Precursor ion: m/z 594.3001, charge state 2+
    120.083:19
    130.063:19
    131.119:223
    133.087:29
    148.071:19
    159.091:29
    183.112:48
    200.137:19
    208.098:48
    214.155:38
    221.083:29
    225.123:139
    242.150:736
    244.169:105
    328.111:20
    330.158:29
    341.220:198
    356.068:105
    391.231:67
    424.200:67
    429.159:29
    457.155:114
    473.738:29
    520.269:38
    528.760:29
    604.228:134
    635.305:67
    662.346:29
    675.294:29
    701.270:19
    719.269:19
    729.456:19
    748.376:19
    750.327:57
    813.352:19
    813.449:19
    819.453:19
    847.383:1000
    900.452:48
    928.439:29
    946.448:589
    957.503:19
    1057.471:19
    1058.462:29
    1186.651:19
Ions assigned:
120.083 → imm(F)
214.155 → a2
225.123 → b2-NH3
242.150 → b2
244.169 → y2
341.220 → b3
391.231 → y3
424.200 → y7^2
457.155 → PDDE internal
473.738 → y8^2
520.269 → y4
528.760 → y9-H2O^2
604.228 → PDDEF internal
635.305 → y5
750.327 → y6
847.383 → y7
928.439 → y8-H2O
946.448 → y8
1057.471 → y9-NH3
Peptide: LQVPDDEFPK
Reliability: 99%
PTMs: none
Elemental formula: C54H82N12O18
Error: -1.1 ppm
Backbone bonds with an ion: 7 of 9
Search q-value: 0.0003
Organism: Cicer arietinum
Observed mass: 1186.586 Da
Stretches of unproven order: L1-Q2, P9-K10

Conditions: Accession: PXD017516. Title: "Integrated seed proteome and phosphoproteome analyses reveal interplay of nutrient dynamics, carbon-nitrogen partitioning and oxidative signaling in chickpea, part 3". Origin (species): Cicer arietinum. The digestion used trypsin. Recorded on TripleTOF 6600.